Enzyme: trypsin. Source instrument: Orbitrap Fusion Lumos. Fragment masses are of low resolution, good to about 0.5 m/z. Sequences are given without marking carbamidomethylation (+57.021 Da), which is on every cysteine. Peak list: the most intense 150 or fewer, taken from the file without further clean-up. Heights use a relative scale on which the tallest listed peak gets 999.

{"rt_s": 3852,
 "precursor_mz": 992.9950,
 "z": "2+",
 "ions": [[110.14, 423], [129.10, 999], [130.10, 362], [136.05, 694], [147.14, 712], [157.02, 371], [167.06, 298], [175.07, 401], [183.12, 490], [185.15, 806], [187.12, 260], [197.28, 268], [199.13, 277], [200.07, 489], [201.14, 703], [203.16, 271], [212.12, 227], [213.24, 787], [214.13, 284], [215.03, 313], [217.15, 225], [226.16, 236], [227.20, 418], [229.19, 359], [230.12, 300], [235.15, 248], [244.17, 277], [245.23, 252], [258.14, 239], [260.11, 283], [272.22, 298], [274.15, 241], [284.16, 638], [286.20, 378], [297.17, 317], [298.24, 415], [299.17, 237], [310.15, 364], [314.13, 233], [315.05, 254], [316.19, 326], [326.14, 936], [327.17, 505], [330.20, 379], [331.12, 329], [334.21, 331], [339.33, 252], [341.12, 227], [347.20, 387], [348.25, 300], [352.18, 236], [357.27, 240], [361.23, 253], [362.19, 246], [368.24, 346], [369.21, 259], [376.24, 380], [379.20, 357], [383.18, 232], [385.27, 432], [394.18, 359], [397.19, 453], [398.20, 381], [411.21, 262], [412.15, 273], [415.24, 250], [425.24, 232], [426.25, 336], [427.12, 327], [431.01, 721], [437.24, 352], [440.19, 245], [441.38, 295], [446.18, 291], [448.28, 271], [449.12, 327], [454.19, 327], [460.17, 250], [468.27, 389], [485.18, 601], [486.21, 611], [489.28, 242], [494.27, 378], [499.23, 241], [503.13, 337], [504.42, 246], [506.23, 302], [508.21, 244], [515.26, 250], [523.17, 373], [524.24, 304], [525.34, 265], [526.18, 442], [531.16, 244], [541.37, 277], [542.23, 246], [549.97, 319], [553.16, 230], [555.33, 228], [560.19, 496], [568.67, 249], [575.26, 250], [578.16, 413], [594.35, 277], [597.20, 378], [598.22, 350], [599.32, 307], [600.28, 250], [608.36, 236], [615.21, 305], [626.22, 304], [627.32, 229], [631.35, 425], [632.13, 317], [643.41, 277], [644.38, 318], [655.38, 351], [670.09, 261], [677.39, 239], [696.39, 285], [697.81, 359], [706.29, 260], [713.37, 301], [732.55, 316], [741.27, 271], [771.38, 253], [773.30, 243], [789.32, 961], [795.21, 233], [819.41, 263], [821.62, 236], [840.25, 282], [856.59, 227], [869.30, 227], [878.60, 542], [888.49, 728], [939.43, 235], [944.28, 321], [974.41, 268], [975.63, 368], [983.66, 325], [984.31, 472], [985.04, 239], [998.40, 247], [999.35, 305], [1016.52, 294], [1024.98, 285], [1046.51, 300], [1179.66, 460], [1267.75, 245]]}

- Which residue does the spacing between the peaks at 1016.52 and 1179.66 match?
  The distance between the peaks is 163.14, which fits the residue mass of tyrosine (Y), 163.06.

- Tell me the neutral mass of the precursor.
  1983.975 Da, found by subtracting 1.00728 from the m/z and multiplying the difference by 2.

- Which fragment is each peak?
  - 147.14: y1 +K
- 260.11: y2 +L
- 347.20: y3 +S
- 446.18: y4 +V
- 631.35: y7 +GAG
- 732.55: y8 +T
- 789.32: y9 +G
- 888.49: y10 +V
- 1016.52: y11 +Q
- 1179.66: y12 +Y
- 229.19: b2 +EV
- 326.14: b3 +P
- 677.39: b6 +SYT
- 129.10: y1-18
- 771.38: y9-18
- 201.14: a2
- 298.24: a3
- 984.31: parent-18^2
- 136.05: immonium Y

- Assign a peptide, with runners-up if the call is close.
  EVPSYTEYQVGTGAGVSLK (confidence 99%)

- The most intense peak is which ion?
  The peak at m/z 129.10 comes from y1-18, that is, the last residue (K), charge 1+ after loss of water.